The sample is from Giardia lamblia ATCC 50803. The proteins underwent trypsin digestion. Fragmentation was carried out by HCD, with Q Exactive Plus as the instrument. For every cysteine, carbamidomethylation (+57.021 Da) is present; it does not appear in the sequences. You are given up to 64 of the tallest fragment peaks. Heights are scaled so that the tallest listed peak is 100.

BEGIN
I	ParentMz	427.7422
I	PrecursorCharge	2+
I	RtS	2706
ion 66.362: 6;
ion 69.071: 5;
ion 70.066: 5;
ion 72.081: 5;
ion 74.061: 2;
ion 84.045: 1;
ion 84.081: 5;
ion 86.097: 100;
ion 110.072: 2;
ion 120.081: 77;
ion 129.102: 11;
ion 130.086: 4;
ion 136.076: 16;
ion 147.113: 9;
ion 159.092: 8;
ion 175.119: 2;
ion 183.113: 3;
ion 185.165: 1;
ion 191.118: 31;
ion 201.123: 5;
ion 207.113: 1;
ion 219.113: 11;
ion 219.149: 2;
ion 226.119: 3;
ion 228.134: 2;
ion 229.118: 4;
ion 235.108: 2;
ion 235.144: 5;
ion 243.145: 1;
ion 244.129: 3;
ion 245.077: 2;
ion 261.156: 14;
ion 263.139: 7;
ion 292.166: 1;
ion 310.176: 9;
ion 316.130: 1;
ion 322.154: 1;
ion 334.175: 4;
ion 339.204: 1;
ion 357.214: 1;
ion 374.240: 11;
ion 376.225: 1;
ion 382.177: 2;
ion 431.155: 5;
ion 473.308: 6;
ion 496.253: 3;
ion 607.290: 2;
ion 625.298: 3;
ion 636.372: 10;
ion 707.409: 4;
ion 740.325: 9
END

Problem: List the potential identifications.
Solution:
  FAYVINK, 0.99

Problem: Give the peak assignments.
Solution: 72.08 is imm. V | 84.08 is imm. K-NH3 | 86.10 is imm. L/I | 120.08 is imm. F | 129.10 is y1-H2O+ | 130.09 is y1-NH3+ | 136.08 is imm. Y | 147.11 is y1+ | 191.12 is a2+ | 207.11 is int. AY-CO | 219.11 is b2+ | 228.13 is int. IN | 235.11 is int. AY | 235.14 is int. YV-CO | 243.15 is y2-H2O+ | 244.13 is y2-NH3+ | 261.16 is y2+ | 263.14 is int. YV | 310.18 is y5-NH3++ | 334.18 is int. AYV | 357.21 is y3-NH3+ | 374.24 is y3+ | 376.23 is int. YVI | 382.18 is b3+ | 473.31 is y4+ | 636.37 is y5+ | 707.41 is y6+